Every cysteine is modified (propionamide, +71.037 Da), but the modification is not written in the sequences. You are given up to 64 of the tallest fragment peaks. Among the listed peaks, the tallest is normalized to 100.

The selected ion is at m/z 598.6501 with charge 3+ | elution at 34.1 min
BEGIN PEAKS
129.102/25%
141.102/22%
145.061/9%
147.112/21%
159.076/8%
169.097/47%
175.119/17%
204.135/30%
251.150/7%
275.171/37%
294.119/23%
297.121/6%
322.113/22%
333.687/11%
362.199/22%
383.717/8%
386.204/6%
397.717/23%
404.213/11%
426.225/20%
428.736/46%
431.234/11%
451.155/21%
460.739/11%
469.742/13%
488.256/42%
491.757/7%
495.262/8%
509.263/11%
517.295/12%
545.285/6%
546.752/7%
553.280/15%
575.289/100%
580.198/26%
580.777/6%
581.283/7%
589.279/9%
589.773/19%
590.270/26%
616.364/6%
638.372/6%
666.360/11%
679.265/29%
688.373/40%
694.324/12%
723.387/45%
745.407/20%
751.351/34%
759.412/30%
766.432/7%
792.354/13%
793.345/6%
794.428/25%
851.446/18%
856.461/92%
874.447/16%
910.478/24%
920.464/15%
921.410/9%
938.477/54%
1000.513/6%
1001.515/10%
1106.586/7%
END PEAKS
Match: RPAGGGGLGAGSPALSGGQAR
ID confidence: 0.99
Elemental formula: C73H124N28O25 | Calculated mass: 1792.9292 Da | Backbone bonds with an ion: 12 of 20 | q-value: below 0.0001 | Protein match: Ras-related protein Rab-12 (RAB12, A0AAA9S5W8) | Protein's organism: Bos taurus | Stretches of unproven order: R1-G7, G18-A20
Peak annotations: 175.119 is y1 | 431.234 is y4 | 488.256 is y5 | 575.289 is y6 | 688.373 is y7 | 759.412 is y8 | 856.461 is y9 | 428.736 is y9 2+ | 1000.513 is y11 | 553.280 is b7 | 666.360 is b8 | 333.687 is b8 2+ | 723.387 is b9 | 362.199 is b9 2+ | 794.428 is b10 | 397.717 is b10 2+ | 851.446 is b11 | 426.225 is b11 2+ | 938.477 is b12 | 469.742 is b12 2+ | 491.757 is y11-H2O 2+ | 920.464 is b12-H2O | 460.739 is b12-H2O 2+ | 509.263 is b13-H2O 2+ | 638.372 is a8 | 766.432 is a10 | 910.478 is a12 | 141.102 is internal PA-CO | 145.061 is internal GS | 169.097 is internal PA

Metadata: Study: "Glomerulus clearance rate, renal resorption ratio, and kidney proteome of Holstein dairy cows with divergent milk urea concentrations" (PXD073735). The sample analysed here came from Bos taurus. enzyme=trypsin. The mass spectrometer used for acquisition was Q Exactive HF.